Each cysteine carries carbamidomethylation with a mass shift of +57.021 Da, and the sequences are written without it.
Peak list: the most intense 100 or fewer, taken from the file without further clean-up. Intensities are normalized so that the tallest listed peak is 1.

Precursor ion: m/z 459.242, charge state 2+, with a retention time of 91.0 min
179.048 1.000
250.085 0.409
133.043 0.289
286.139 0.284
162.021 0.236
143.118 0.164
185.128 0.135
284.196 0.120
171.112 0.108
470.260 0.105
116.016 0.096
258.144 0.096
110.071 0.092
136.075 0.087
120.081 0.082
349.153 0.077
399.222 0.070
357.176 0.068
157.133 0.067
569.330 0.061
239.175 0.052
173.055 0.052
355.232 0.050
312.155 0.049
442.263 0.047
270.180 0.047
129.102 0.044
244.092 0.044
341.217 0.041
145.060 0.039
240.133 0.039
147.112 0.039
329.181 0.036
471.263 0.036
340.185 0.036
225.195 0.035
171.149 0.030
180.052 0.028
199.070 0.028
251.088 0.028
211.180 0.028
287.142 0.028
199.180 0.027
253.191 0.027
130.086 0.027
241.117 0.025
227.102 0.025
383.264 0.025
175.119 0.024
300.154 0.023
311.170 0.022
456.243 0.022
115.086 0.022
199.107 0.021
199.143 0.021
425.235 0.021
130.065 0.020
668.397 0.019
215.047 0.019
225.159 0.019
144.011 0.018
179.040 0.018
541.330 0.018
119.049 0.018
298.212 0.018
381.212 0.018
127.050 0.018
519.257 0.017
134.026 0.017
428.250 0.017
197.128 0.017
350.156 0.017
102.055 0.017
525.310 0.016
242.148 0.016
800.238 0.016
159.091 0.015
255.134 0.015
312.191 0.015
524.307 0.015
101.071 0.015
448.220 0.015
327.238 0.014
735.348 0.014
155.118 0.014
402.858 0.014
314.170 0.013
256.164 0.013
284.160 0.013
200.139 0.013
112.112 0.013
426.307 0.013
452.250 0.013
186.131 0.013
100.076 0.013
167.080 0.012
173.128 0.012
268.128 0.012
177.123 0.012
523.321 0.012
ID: DGLLAVVAC (99%)
Source protein: Annexin (Bma-nex-2, A0A4E9FUF6)
Residues: 469-477
Organism: Brugia malayi
Precursor neutral mass: 916.469 Da
Ion assignments: 133.043 [immonium C(cam)]; 143.118 [GL-28 internal]; 145.060 [a2]; 157.133 [LA-28 internal]; 171.112 [GL internal]; 171.149 [VV-28 internal]; 173.055 [b2]; 179.048 [y1]; 180.052 [y1 iso1]; 185.128 [LA internal]; 186.131 [LA internal iso1]; 199.143 [VV internal]; 250.085 [y2]; 251.088 [y2 iso1]; 258.144 [a3]; 268.128 [b3-18]; 270.180 [AVV internal]; 284.196 [GLL internal]; 286.139 [b3]; 287.142 [b3 iso1]; 298.212 [LLA internal]; 341.217 [AVVA internal]; 349.153 [y3]; 350.156 [y3 iso1]; 355.232 [GLLA internal]; 381.212 [b4-18]; 383.264 [LAVV internal]; 399.222 [b4]; 442.263 [a5]; 448.220 [y4]; 452.250 [b5-18]; 470.260 [b5]; 471.263 [b5 iso1]; 519.257 [y5]; 541.330 [a6]; 569.330 [b6]; 668.397 [b7]

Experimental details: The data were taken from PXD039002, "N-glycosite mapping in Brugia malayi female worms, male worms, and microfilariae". Derived from Brugia malayi. The sample: material: microfilariae; time: microfilariae; treatment: PNGase F deglycosylation in 18O water; extract: total tryptic peptides (no enrichment). The protease used was trypsin. Mass spectrometer: Q Exactive. Fragmentation method: HCD.